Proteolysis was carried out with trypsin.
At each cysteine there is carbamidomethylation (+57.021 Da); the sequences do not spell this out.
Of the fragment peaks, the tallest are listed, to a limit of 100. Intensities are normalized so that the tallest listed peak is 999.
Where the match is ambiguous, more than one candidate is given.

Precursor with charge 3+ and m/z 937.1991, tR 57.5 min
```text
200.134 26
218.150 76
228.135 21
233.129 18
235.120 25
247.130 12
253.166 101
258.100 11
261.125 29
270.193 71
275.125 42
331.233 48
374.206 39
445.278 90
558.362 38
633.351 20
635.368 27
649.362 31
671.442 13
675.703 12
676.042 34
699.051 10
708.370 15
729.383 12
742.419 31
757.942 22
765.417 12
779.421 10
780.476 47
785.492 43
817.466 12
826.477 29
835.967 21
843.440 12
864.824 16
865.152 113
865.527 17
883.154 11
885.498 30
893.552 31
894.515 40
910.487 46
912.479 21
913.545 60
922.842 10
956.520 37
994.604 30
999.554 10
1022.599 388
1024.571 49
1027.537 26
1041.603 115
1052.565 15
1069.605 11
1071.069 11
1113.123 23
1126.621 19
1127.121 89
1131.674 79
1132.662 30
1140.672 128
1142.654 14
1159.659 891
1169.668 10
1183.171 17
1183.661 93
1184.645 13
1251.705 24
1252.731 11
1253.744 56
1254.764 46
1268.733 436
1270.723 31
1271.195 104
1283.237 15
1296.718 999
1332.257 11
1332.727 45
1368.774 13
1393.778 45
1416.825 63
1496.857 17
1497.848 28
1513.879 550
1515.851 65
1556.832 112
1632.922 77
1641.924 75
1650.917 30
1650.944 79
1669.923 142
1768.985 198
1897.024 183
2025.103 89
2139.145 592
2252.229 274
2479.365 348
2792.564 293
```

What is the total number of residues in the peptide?
24 residues long.

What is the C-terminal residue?
K (lysine).

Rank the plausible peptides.
IRPATLQIEHHPYLVQQNLLNLAK
Certainty: 99%
Other candidates: nothing close

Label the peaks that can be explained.
ion	m/z
y2+	218.150
VQ internal	228.135
PY-CO internal	233.129
HP internal	235.120
HH-CO internal	247.130
b2-NH3+	253.166
PY internal	261.125
b2+	270.193
HH internal	275.125
y3+	331.233
PYL internal	374.206
y4+	445.278
y5+	558.362
y6+	671.442
b7+	780.476
y7+	785.492
y14-NH3++	817.466
b8+	893.552
y15++	894.515
y8+	913.545
a9+	994.604
b9+	1022.599
y9-NH3+	1024.571
y9+	1041.603
y18-NH3++	1071.069
b19++	1126.621
y19-H2O++	1127.121
y10+	1140.672
b10+	1159.659
b20++	1183.171
y11+	1253.744
y22++	1270.723
b11+	1296.718
b23++	1332.257
b12+	1393.778
y12+	1416.825
y13-NH3+	1496.857
y13-NH3+ iso1	1497.848
y13+	1513.879
b13+	1556.832
a14+	1641.924
y14+	1650.944
b14+	1669.923
b15+	1768.985
b16+	1897.024
b17+	2025.103
b18+	2139.145
b19+	2252.229
b21+	2479.365

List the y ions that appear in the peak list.
y2, y3, y4, y5, y6, y7, y8, y9, y10, y11, y12, y13, y14, y15 and y22.

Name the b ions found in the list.
b2, b7, b8, b9, b10, b11, b12, b13, b14, b15, b16, b17, b18, b19, b20, b21 and b23.

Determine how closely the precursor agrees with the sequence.
Calc. m/z 937.1994, error -0.3 ppm.

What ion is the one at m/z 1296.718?
The peak at m/z 1296.718 is the ion b11+, which here means the first 11 residues (IRPATLQIEHH), charge 1+.